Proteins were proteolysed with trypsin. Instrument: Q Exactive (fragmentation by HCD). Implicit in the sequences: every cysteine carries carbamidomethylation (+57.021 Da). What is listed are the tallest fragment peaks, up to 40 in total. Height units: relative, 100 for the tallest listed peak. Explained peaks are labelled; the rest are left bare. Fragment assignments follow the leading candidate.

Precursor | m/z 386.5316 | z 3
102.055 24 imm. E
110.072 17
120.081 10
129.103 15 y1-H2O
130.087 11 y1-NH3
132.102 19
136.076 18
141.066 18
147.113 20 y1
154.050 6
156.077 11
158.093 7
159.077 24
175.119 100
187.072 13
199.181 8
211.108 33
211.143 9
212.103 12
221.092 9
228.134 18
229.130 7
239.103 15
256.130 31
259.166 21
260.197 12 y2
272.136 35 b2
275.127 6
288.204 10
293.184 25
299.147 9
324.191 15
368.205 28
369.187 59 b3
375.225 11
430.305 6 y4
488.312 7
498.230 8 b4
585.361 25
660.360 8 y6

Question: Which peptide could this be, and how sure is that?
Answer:
1. RDPEDDGILK [99%]

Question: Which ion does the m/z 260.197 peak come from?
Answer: The ion at m/z 260.197 is y2, corresponding to the last 2 residues (LK), charge 1+.

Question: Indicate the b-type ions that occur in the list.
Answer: b2, b3 and b4.